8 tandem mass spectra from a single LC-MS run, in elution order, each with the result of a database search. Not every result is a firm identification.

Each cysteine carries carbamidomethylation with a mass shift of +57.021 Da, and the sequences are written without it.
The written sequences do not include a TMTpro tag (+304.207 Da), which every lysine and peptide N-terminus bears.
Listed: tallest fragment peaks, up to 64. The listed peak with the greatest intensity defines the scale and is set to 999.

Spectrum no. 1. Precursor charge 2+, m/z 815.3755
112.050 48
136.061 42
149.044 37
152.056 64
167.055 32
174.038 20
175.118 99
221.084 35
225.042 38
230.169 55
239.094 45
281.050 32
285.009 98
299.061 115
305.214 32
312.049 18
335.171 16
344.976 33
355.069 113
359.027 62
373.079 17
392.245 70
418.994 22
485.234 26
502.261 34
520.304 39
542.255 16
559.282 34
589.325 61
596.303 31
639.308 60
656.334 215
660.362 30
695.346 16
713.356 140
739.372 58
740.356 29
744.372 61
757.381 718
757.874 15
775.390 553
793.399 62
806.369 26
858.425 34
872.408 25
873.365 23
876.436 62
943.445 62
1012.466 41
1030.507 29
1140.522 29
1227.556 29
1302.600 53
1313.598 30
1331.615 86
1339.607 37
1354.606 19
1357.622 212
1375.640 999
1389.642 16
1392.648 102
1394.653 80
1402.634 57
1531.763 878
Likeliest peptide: SQS(+79.97)ADTPGPTER (0.99)
Monoisotopic mass: 1628.7368 Da; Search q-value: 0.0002; Stretches of unproven order: P9-E11
Matched peaks:
175.118	y1
502.261	y4
559.282	y5
656.334	y6
757.381	y7
872.408	y8
943.445	y9
392.245	b1
520.304	b2
873.365	b5
485.234	y4-NH3
542.255	y5-NH3
639.308	y6-NH3
739.372	y7-H2O
740.356	y7-NH3
1012.466	y10-H3PO4
1140.522	y11-H3PO4
589.325	b3-H3PO4
660.362	b4-H3PO4
775.390	b5-H3PO4
876.436	b6-H3PO4
1030.507	b8-H3PO4
806.369	precursor-H2O²⁺
305.214	whole tag

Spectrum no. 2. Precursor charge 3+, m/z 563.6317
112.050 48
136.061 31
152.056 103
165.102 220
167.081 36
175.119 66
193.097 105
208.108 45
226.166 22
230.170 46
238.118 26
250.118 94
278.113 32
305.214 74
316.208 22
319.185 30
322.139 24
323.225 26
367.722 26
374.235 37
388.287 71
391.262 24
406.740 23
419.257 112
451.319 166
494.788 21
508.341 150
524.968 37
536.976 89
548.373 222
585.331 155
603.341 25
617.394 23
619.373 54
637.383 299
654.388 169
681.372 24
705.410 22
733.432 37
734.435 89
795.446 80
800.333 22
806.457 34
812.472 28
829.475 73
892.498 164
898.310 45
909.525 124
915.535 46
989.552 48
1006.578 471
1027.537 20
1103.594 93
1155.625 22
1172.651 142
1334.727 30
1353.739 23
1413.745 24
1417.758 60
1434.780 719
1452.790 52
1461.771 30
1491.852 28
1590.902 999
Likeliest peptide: NPS(+79.97)PPPTRPVSR (0.90)
Monoisotopic mass: 1687.8732 Da; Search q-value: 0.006; Stretches of unproven order: P2-S3, P6-S11
Matched peaks:
175.119	y1
812.472	y7
406.740	y7²⁺
909.525	y8
1006.578	y9
419.257	b1
795.446	y7-NH3
892.498	y8-NH3
989.552	y9-NH3
494.788	y9-H2O²⁺
1172.651	y11-H3PO4
585.331	b3-H3PO4
391.262	a1
305.214	whole tag

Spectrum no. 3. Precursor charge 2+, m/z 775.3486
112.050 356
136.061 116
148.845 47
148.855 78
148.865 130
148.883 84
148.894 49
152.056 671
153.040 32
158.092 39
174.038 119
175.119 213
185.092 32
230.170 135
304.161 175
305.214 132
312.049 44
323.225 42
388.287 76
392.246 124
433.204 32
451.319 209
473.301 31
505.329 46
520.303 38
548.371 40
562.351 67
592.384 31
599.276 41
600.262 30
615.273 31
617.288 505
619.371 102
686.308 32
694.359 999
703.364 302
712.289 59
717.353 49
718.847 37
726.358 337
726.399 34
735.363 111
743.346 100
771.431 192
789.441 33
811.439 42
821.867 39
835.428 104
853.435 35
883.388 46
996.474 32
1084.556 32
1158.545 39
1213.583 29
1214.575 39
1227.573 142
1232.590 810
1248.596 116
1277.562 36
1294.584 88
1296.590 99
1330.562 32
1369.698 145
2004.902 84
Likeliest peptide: SLGGM(+15.99)S(+79.97)PSEER (0.99)
Monoisotopic mass: 1548.6816 Da; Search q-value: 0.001; Stretches of unproven order: M5-S6, P7-S8
Matched peaks:
175.119	y1
304.161	y2
433.204	y3
617.288	y5
392.246	b1
505.329	b2
562.351	b3
619.371	b4
158.092	y1-NH3
599.276	y5-H2O
600.262	y5-NH3
686.308	y6-H3PO4
835.428	b6-H3PO4
726.358	precursor-H3PO4²⁺
743.346	precursor-CH4SO²⁺
305.214	whole tag

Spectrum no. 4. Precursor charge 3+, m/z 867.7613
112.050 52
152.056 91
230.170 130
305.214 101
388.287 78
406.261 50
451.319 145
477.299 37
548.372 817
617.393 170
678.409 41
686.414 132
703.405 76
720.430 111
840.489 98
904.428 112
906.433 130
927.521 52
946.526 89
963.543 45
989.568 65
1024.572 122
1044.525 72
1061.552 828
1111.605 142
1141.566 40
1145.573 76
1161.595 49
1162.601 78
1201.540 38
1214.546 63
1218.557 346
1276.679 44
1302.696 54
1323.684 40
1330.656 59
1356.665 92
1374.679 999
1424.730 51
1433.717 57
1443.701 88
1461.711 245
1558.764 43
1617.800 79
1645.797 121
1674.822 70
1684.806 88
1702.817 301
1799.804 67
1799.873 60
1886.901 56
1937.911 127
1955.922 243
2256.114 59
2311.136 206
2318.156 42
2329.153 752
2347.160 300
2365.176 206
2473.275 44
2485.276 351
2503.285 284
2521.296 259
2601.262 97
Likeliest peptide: TASRPEDTPDSPSGPSS(+79.97)PK (0.98)
Monoisotopic mass: 2600.2616 Da; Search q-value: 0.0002; Stretches of unproven order: S3-R4, P5-E6, P9-D10
Matched peaks:
451.319	y1
548.372	y2
406.261	b1
477.299	b2
720.430	b4
946.526	b6
1061.552	b7
1162.601	b8
1374.679	b10
1461.711	b11
1558.764	b12
1645.797	b13
1702.817	b14
1799.873	b15
1886.901	b16
617.393	y3-H3PO4
703.405	b4-NH3
1044.525	b7-NH3
1145.573	b8-NH3
1356.665	b10-H2O
1443.701	b11-H2O
1684.806	b14-H2O
1955.922	b17-H3PO4
1433.717	a11
1617.800	a13
1674.822	a14
2601.262	precursor
305.214	whole tag

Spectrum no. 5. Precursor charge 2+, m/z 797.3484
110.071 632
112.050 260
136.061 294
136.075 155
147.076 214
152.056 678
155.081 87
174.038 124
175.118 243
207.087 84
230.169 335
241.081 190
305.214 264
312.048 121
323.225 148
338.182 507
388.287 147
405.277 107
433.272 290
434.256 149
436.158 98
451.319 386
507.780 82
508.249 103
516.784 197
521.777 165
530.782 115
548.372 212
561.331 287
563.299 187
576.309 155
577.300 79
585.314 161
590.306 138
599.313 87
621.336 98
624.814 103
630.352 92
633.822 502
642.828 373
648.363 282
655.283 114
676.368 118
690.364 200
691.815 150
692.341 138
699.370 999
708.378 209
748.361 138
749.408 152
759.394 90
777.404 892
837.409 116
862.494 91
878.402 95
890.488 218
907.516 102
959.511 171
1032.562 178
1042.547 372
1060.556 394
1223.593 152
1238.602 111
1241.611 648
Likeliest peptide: QQSEIS(+79.97)THS(+79.97)I (0.90); QQSEIST(+79.97)HS(+79.97)I (0.10)
Monoisotopic mass: 1592.6809 Da; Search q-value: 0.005; Stretches of unproven order: S6-T7, H8-I10
Matched peaks (best match):
436.158	y3
433.272	b1
561.331	b2
648.363	b3
777.404	b4
890.488	b5
338.182	y3-H3PO4
630.352	b3-H2O
759.394	b4-H2O
959.511	b6-H3PO4
1060.556	b7-H3PO4
599.313	b8-H3PO4²⁺
405.277	a1
749.408	a4
862.494	a5
748.361	precursor-H3PO4²⁺
110.071	H immonium
305.214	whole tag

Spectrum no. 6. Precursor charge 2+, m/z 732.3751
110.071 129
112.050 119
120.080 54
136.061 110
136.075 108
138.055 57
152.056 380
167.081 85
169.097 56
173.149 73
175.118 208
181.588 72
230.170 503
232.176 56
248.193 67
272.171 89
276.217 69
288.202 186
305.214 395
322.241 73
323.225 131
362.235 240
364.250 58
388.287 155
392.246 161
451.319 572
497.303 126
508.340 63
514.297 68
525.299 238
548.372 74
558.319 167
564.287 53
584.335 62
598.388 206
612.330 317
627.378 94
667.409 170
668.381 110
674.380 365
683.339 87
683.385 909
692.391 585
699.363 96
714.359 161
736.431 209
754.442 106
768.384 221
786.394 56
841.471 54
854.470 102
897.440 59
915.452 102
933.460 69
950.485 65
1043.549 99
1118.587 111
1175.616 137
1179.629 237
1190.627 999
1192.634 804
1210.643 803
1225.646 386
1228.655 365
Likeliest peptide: GYSSS(+79.97)FK (0.98)
Monoisotopic mass: 1462.7354 Da; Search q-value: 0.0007; Stretches of unproven order: none
Matched peaks:
451.319	y1
598.388	y2
362.235	b1
525.299	b2
612.330	b3
699.363	b4
667.409	y3-H3PO4
754.442	y4-H3PO4
841.471	y5-H3PO4
768.384	b5-H3PO4
915.452	b6-H3PO4
497.303	a2
584.335	a3
683.385	precursor-H3PO4²⁺
120.080	F immonium
136.075	Y immonium
305.214	whole tag

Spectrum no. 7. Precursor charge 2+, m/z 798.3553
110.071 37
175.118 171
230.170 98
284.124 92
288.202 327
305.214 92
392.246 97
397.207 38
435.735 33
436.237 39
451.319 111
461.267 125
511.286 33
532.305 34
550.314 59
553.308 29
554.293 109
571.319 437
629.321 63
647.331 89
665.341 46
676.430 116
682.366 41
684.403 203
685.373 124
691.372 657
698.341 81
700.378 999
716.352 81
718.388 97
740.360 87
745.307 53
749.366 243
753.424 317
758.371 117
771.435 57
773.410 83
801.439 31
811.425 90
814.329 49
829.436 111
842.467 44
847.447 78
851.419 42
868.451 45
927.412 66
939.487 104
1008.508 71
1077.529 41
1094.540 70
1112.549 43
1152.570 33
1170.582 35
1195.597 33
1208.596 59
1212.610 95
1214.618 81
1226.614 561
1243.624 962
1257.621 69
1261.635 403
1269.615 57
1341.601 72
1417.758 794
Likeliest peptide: SS(+79.97)ADS(+79.97)LPGELR (0.95)
Monoisotopic mass: 1594.6966 Da; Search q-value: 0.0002; Stretches of unproven order: S2-D4, P7-E9
Matched peaks:
175.118	y1
288.202	y2
571.319	y5
684.403	y6
392.246	b1
745.307	b4
553.308	y5-H2O
554.293	y5-NH3
753.424	y7-H3PO4
868.451	y8-H3PO4
939.487	y9-H3PO4
461.267	b2-H3PO4
532.305	b3-H3PO4
647.331	b4-H3PO4
814.329	b5-H3PO4
927.412	b6-H3PO4
749.366	precursor-H3PO4²⁺
284.124	int PGE
397.207	int LPGE
305.214	whole tag

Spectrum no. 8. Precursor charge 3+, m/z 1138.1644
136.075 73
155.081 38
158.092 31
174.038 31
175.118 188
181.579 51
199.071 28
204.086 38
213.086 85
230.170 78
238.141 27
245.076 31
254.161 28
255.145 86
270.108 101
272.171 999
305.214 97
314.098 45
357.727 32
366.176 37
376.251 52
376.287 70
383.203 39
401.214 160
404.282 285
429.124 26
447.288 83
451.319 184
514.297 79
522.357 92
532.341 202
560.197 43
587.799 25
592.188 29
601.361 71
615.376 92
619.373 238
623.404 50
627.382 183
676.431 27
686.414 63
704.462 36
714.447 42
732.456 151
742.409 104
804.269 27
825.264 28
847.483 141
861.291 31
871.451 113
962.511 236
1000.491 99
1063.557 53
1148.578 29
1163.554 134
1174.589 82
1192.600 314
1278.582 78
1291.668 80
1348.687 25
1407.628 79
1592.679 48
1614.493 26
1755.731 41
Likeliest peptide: VQSIDDTEVGPDYS(+79.97)DEDYEEDIIEPR (0.80); VQSIDDTEVGPDY(+79.97)SDEDYEEDIIEPR (0.15)
Matched peaks (best match):
175.118	y1
272.171	y2
401.214	y3
514.297	y4
627.382	y5
742.409	y6
871.451	y7
1000.491	y8
1163.554	y9
1278.582	y10
1407.628	y11
404.282	b1
532.341	b2
619.373	b3
732.456	b4
847.483	b5
962.511	b6
1063.557	b7
1192.600	b8
1291.668	b9
1348.687	b10
158.092	y1-NH3
254.161	y2-H2O
255.145	y2-NH3
383.203	y3-H2O
601.361	b3-H2O
714.447	b4-H2O
1174.589	b8-H2O
376.287	a1
704.462	a4
155.081	int GP
213.086	int PD
245.076	int DE
270.108	int GPD
136.075	Y immonium
305.214	whole tag

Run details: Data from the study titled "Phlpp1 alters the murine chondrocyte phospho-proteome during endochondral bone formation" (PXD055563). Taxonomy: Mus musculus. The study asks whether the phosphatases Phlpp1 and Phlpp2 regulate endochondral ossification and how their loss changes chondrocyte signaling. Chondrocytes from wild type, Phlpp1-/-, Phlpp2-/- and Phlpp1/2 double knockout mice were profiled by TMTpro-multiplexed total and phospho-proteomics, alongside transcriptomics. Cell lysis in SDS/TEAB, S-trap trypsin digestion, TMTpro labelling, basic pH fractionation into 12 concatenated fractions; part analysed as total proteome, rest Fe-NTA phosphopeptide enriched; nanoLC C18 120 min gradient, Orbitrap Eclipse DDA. Sample details: material: chondrocytes; extract: phosphopeptide enriched (Fe-NTA); fraction: 01. The peptides come from proteins digested with trypsin.